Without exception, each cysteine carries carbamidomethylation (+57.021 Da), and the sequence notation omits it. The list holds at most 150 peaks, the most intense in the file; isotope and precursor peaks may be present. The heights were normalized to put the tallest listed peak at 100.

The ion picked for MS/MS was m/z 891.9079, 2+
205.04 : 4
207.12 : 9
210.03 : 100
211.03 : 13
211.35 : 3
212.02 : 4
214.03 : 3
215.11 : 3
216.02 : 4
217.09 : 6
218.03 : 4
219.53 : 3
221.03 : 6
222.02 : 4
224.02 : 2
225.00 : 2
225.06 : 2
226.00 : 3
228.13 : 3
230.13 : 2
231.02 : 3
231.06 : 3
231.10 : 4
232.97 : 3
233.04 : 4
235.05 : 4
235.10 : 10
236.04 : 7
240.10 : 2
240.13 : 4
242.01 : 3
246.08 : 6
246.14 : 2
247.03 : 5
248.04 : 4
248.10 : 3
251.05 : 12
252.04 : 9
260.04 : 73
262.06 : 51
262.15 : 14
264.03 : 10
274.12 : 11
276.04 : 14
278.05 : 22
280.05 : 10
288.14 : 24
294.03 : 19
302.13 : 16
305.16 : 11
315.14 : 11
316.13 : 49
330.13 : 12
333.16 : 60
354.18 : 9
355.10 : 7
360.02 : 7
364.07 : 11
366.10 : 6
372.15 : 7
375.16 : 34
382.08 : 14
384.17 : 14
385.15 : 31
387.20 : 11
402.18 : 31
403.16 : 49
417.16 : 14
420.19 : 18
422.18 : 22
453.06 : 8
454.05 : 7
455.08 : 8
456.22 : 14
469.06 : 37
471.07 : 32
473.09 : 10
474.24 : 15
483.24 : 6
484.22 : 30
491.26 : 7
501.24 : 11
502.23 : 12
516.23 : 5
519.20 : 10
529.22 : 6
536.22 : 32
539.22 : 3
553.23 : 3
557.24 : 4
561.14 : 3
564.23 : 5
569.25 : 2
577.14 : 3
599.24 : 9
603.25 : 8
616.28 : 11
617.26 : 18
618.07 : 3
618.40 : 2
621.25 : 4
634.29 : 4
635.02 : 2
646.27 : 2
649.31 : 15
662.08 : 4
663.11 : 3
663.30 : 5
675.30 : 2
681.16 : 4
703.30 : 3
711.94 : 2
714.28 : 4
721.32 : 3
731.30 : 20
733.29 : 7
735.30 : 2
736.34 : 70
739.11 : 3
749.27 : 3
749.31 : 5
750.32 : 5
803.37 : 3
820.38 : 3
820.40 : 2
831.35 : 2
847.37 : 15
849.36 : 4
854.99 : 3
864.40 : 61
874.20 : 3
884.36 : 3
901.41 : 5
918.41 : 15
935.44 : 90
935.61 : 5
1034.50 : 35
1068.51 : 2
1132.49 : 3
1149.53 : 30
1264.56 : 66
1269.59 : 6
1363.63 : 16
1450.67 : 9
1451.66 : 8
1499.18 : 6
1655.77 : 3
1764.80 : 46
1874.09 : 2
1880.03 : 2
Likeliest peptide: QGFSVDDVAQSLNCSR (confident, 99%)
Theoretical neutral mass: 1781.8003 Da | Bond coverage: 12 of 15 | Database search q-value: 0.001 | Organism: Saccharomyces cerevisiae | Neutral mass: 1781.801 Da | Order not shown by the fragments: Q1-F3, S15-R16
Ion assignments:
228.13	LN internal
231.06	DD internal
262.15	y2
302.13	SVD internal
305.16	a3
315.14	b3-18
316.13	b3-17
330.13	VDD internal
333.16	b3
402.18	b4-18
403.16	b4-17
417.16	SVDD internal
420.19	b4
422.18	y3
501.24	b5-18
502.23	b5-17
519.20	y4-17
536.22	y4
616.28	b6-18
617.26	b6-17
634.29	b6
649.31	y5
721.32	a7
731.30	b7-18
736.34	y6
749.31	b7
831.35	b8-17
847.37	y7-17
864.40	y7
901.41	b9-18
918.41	y8-17
935.44	y8
1034.50	y9
1132.49	y10-17
1149.53	y10
1264.56	y11
1363.63	y12
1450.67	y13

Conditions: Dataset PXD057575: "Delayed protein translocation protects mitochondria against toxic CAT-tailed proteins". Sampled organism(s): Saccharomyces cerevisiae. Sample details: material: cells; treatment: GFP-Trap pull-down of NS-mtGFP; medium: SLac-Ura with 0.5% galactose; time: 20 h growth; extract: on-bead tryptic digest. Digestion: trypsin. Spectrometer: impact II. Charge deconvolution was applied to those fragments whose charge was readable.